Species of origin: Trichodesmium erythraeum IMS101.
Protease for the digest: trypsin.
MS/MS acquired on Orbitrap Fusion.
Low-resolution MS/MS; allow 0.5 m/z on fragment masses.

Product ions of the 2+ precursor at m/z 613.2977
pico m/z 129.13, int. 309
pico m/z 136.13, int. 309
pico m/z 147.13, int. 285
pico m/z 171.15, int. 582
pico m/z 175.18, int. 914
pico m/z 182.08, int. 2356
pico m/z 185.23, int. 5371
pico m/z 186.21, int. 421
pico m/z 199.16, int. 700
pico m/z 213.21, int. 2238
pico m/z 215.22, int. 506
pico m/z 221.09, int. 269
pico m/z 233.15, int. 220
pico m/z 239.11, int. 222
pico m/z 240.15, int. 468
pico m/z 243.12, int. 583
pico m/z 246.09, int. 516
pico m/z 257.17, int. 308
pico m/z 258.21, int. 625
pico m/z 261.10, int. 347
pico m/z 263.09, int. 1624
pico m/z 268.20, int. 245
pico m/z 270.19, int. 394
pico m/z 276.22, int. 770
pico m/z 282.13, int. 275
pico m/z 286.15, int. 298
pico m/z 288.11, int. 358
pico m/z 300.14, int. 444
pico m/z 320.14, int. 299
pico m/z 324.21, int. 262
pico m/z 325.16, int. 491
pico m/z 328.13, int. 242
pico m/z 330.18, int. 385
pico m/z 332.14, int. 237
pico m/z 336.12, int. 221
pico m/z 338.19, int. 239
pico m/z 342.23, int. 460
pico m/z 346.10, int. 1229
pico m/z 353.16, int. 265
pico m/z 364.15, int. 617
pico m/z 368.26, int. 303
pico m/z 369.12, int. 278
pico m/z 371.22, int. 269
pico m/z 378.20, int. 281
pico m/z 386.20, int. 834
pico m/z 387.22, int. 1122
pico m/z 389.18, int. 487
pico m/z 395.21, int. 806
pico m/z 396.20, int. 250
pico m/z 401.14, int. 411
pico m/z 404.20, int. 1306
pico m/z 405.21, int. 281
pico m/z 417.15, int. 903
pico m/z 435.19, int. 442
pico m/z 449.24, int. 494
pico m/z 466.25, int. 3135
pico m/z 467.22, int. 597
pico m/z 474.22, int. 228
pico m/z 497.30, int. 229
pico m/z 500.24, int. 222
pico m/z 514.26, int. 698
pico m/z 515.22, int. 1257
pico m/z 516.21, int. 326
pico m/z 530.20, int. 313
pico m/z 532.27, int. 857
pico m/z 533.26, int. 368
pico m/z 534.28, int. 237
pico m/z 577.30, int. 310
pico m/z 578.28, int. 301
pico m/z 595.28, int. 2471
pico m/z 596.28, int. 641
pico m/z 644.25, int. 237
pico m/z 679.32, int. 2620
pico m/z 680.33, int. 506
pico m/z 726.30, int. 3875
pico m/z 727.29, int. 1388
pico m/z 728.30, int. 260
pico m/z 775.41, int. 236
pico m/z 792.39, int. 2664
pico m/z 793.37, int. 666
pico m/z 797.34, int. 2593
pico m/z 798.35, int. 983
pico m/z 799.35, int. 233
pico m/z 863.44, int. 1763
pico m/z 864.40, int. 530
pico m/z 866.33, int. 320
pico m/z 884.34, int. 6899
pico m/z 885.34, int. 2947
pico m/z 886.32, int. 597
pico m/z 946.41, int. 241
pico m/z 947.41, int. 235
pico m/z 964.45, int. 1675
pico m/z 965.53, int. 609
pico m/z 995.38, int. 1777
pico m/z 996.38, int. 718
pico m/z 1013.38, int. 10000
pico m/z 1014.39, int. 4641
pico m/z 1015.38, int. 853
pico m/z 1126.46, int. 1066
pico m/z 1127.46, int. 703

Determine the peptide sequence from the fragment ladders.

The precursor appears at m/z 613.2977 with charge 2+; its neutral mass is 1224.581 Da.

y ladder (C-terminus first), start = water + proton (19.018):
y1 175.18: +156.16 = R
y2 338.19: +163.01 = Y
y3 395.21: +57.02 = G
y4 466.25: +71.04 = A
y5 595.28: +129.03 = E
y6 726.30: +131.02 = M
y7 797.34: +71.04 = A
y8 884.34: +87.00 = S
y9 1013.38: +129.04 = E
y10 1126.46: +113.08 = L/I
Delta mass, final y ion to intact peptide (MH+): 99.13 = V

The b ions, taken from the N-terminus, build up from a proton (1.007):
b2 213.21: +212.20 = tentatively D + P, or L/I + V, order unknown
b3 342.23: +129.02 = E
b5 500.24: +158.01 = tentatively A + S, or G + T, order unknown

matched_peptide = VLESAMEAGYR; calculated_mass = 1224.581 Da. These steps cannot tell L from I.

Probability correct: 99%
Ions assigned:
m/z 175.18: y1
m/z 338.19: y2
m/z 395.21: y3
m/z 466.25: y4
m/z 595.28: y5
m/z 726.30: y6
m/z 797.34: y7
m/z 884.34: y8
m/z 1013.38: y9
m/z 1126.46: y10
m/z 213.21: b2
m/z 342.23: b3
m/z 500.24: b5
m/z 320.14: y2-18
m/z 378.20: y3-17
m/z 449.24: y4-17
m/z 577.30: y5-18
m/z 866.33: y8-18
m/z 995.38: y9-18
m/z 324.21: b3-18
m/z 185.23: a2
m/z 401.14: a4
m/z 136.13: imm Y
m/z 396.20: y3 isotope
m/z 467.22: y4 isotope
m/z 596.28: y5 isotope
m/z 727.29: y6 isotope
m/z 798.35: y7 isotope
m/z 885.34: y8 isotope
m/z 1014.39: y9 isotope
m/z 1127.46: y10 isotope